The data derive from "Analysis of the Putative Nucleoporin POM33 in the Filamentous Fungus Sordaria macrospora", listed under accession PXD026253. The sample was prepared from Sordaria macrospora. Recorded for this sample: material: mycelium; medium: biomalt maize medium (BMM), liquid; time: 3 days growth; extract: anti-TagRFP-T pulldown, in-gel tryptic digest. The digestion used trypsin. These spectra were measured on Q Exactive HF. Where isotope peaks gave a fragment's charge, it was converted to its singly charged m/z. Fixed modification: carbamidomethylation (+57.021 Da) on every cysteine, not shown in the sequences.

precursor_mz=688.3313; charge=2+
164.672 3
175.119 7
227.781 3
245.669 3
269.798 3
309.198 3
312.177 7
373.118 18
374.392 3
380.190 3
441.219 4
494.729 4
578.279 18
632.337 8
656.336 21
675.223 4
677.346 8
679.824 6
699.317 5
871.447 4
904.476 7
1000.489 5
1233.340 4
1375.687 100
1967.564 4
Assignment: [-17.0265]-QNM[+15.9949]VNIVHEHR
Match confidence: 99%
Other possibilities: n/a
Elemental formula: C57H90N20O18S
Matched intensity: 43%
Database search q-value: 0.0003
Source protein: Transport protein USO1 (SMACR_09359, A0A8S8ZFR5)
Protein positions: 587-597
Observed mass: 1374.648 Da
Order taken from the database: Q1-M3, N5-I6
Fragment matches: y1 at 175.119 | y2 at 312.177 | b3 at 373.118 | y3 at 441.219 | y4 at 578.279 | precursor-CH4SO++ at 656.336 | y5 at 677.346 | precursor-NH3++ at 679.824 | b6 at 699.317 | b8-CH4SO at 871.447 | y7 at 904.476 | b9-CH4SO at 1000.489